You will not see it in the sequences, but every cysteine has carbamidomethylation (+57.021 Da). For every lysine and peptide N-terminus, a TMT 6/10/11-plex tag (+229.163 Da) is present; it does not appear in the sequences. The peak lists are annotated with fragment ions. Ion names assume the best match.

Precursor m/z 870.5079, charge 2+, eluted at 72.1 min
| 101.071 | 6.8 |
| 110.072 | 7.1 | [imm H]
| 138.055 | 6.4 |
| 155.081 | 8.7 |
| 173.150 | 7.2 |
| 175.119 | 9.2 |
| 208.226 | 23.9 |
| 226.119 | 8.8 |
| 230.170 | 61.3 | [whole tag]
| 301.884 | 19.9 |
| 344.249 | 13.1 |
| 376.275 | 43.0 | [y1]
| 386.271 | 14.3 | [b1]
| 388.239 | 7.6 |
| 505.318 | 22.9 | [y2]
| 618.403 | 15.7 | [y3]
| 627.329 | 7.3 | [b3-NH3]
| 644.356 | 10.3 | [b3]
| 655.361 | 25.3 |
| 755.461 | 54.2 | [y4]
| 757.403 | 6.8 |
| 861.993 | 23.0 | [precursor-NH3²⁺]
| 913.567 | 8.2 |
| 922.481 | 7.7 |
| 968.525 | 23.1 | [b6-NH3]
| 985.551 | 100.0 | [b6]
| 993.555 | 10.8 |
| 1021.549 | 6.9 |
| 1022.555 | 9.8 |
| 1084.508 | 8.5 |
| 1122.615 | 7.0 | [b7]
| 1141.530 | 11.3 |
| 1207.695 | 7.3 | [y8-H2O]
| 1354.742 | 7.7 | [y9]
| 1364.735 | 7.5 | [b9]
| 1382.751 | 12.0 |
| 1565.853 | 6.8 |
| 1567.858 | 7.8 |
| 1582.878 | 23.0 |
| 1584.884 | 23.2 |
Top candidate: REELLDHLEK 99%
PTMs: only the fixed ones | Formula: C71[13C]8H132N18[15N]2O23 | Precursor mass error: +1.7 ppm | Matched intensity: 60% | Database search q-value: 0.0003 | Organism: Mus musculus

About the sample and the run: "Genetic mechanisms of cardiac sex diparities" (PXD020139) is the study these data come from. Taxonomy: Mus musculus. Sample details: material: heart; mixed conditions: sexes and strains or genotypes in one TMT set; fraction: 3. Digestion: trypsin. Setup: Q Exactive HF, HCD.